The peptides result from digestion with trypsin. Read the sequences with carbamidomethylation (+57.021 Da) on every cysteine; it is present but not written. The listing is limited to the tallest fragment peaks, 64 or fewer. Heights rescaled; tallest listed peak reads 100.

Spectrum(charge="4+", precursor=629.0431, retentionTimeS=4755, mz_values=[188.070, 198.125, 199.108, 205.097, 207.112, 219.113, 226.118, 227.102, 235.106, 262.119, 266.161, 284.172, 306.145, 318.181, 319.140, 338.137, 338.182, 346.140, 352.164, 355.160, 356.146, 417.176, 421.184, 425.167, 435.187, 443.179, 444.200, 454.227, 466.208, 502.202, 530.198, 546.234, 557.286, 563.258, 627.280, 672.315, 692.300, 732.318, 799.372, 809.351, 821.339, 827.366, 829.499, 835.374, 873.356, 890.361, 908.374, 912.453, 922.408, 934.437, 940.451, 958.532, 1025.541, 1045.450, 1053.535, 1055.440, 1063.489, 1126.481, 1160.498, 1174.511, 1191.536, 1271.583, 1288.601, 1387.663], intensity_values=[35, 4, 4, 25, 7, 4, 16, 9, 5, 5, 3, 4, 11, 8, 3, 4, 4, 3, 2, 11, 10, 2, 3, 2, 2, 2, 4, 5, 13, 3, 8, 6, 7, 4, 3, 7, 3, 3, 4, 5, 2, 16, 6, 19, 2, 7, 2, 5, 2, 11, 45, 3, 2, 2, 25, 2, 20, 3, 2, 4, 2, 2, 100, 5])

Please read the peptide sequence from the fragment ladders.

The precursor ion at m/z 629.0431 carries charge 4+, so its neutral mass is 2512.143 Da.

y series, C-terminal end first, starting from the mass of water plus a proton (19.018):
y2 284.172: +265.154 = a gap, perhaps H + K
y3 444.200: +160.028 = C(+57.02)
y4 557.286: +113.086 = L/I
y5 672.315: +115.029 = D
y6 835.374: +163.059 = Y
y7 934.437: +99.063 = V
y8 1063.489: +129.052 = E
y9 1191.536: +128.047 = Q
y10 1288.601: +97.065 = P
y11 1387.663: +99.062 = V
How far from the last y ion to MH+? 1125.49 = a gap, left open

Here is the b series, read from the N-terminus and starting from a proton (1.007):
b2 205.097: +204.090 = a gap, perhaps F + G
b3 352.164: +147.067 = F
b4 466.208: +114.044 = N
b5 563.258: +97.050 = P
b6 692.300: +129.042 = E
b7 821.339: +129.039 = E
b8 908.374: +87.035 = S
b9 1055.440: +147.066 = F
b10 1126.481: +71.041 = A

Result: [gap 204.090]FNPEESFAVPQEVYDLC[gap 265.154], incomplete where a mass is shown. Read L as L or I.

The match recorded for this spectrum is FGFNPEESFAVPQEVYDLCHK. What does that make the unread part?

The gap of 204.090 is FG, calculated 204.090.
The gap of 265.154 is HK, calculated 265.154.
The whole peptide comes to 2512.137 Da, against 2512.143 measured.

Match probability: 99%
Ions assigned: 198.13 is internal-PQ-CO | 199.11 is internal-PE-CO | 205.10 is b_2 | 207.11 is internal-SF-CO | 219.11 is internal-FA | 226.12 is internal-PQ | 227.10 is internal-PE | 235.11 is internal-SF | 262.12 is internal-FN | 266.16 is y_2-H2O | 284.17 is y_2 | 306.15 is internal-SFA | 318.18 is internal-FAV | 319.14 is internal-GFN | 352.16 is b_3 | 355.16 is internal-PQE | 356.15 is internal-PEE | 435.19 is internal-ESFA | 443.18 is internal-PEES | 444.20 is y_3 | 454.23 is internal-VPQE | 466.21 is b_4 | 546.23 is b_5-NH3 | 557.29 is y_4 | 563.26 is b_5 | 672.32 is y_5 | 692.30 is b_6 | 732.32 is internal-PQEVYD | 821.34 is b_7 | 835.37 is y_6 | 890.36 is b_8-H2O | 908.37 is b_8 | 934.44 is y_7 | 1055.44 is b_9 | 1063.49 is y_8 | 1126.48 is b_10 | 1174.51 is y_9-NH3 | 1191.54 is y_9 | 1271.58 is y_10-NH3 | 1288.60 is y_10 | 1387.66 is y_11